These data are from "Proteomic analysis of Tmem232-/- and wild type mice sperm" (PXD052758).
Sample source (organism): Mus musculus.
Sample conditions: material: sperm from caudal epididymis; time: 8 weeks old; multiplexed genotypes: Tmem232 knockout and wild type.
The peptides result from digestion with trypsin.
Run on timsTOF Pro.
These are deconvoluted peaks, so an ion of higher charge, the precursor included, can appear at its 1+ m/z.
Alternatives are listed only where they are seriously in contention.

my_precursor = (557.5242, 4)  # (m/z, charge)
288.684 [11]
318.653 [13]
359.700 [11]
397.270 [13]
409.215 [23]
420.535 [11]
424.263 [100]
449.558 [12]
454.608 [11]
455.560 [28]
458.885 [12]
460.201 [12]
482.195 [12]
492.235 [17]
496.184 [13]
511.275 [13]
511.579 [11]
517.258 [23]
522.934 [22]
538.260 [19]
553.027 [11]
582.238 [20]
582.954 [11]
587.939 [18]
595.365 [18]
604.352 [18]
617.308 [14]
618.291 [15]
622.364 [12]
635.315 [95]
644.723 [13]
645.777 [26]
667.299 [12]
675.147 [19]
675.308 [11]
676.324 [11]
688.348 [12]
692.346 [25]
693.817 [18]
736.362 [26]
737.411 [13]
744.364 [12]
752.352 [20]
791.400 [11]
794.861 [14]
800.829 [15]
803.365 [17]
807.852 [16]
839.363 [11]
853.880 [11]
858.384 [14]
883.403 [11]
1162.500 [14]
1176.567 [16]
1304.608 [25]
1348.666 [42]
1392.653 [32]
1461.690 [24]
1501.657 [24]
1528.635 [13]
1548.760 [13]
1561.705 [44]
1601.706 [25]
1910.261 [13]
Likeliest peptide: RVPAPTNLQFTEVTPESFR with a calcium ion in place of two protons (+37.947 Da) (unlocalised) (confidence 40%) / another sequence or form (confidence 60%)
Measured neutral mass: 2226.068 Da
Fragment assignments:
359.700  b7-H2O++
409.215  y3
424.263  b4
538.260  y4
553.027  p-H2O++++
604.352  b6-H2O
617.308  y5-H2O
618.291  y5-NH3
622.364  b6
635.315  y5
736.362  y6
794.861  y13-NH3++
803.365  y13++
853.880  y14++
1392.653  b12